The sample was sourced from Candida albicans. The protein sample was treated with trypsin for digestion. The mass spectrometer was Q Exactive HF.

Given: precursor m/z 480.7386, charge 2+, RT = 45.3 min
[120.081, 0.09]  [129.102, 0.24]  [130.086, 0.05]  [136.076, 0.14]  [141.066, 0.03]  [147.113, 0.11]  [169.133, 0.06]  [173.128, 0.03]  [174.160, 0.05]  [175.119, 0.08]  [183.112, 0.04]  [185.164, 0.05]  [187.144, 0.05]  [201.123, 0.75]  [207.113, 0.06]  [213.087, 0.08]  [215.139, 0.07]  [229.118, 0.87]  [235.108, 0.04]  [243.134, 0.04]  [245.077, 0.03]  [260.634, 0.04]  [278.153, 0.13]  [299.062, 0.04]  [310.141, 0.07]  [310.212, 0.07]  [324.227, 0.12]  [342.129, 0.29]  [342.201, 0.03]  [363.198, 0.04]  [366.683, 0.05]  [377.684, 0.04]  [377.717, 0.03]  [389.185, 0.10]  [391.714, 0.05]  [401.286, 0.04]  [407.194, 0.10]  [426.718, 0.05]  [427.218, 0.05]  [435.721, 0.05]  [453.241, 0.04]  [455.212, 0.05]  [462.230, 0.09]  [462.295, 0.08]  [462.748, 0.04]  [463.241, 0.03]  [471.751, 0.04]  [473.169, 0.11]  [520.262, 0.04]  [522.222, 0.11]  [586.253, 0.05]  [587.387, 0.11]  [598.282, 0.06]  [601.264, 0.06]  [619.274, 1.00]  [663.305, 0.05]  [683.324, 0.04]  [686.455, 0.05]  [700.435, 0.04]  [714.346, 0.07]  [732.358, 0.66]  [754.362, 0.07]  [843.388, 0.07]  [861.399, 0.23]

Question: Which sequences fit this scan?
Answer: VELPDEMK (near certain)

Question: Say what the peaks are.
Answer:
129.10,y1-H2O
130.09,y1-NH3
147.11,y1
201.12,a2
213.09,int. PD
215.14,int. EL-CO
229.12,b2
243.13,int. EL
245.08,int. DE
278.15,y2
310.14,y5++
342.13,int. PDE
342.20,b3
366.68,y6++
389.19,y3-H2O
407.19,y3
455.21,int. ELPD
473.17,int. PDEM
522.22,y4
601.26,y5-H2O
619.27,y5
683.32,b6
714.35,y6-H2O
732.36,y6
843.39,y7-H2O
861.40,y7

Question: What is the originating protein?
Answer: Polarized growth protein RAX2 (RAX2, A0A1D8PFE5), residues 322 to 329.

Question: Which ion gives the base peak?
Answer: The identity of the m/z 619.274 peak is y5: the last 5 residues (PDEMK), charge 1+.

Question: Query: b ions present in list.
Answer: b2, b3 and b6.